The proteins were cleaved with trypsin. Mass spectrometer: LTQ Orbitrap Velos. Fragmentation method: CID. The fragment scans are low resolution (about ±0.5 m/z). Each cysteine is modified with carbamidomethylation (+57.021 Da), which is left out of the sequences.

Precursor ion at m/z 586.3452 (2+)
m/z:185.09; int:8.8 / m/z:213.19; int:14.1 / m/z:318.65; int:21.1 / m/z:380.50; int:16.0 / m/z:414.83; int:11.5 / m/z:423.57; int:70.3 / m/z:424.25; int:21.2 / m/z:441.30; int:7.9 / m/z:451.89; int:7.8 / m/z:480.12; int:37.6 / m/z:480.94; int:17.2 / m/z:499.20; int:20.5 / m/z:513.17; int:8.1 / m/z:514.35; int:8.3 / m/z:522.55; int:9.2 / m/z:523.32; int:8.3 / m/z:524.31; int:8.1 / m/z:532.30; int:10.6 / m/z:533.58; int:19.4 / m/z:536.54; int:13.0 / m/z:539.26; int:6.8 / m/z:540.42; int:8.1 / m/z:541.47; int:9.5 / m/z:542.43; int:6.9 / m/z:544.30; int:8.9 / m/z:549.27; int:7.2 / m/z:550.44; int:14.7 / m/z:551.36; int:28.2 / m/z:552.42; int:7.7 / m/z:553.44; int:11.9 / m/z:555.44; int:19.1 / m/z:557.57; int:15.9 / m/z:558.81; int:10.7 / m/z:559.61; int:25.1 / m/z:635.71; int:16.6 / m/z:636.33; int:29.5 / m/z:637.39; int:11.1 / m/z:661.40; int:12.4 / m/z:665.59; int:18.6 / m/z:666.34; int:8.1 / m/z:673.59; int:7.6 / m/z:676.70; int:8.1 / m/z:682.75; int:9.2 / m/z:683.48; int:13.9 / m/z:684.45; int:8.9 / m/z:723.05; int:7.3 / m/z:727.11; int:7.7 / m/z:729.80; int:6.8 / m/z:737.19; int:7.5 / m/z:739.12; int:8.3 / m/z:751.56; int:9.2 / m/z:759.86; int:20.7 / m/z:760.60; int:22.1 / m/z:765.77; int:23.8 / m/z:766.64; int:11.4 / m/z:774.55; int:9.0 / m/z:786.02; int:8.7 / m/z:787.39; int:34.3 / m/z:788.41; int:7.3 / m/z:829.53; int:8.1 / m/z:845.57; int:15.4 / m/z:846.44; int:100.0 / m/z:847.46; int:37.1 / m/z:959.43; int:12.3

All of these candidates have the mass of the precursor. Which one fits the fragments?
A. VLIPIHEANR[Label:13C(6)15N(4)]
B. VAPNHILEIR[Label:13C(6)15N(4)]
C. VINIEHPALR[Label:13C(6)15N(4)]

Answer: A, VLIPIHEANR[Label:13C(6)15N(4)].

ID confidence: very high, 98%
Peak labels:
y4 499.20
y5 +H 636.33
y5++ 318.65
y7 +PI 846.44
y7++ 423.57
y8 +I 959.43
y8++ 480.12
b2 +VL 213.19
b6 673.59
a7 774.55
a8 845.57
y1 or a2 185.09
y5 isotope 637.39
y7 isotope 847.46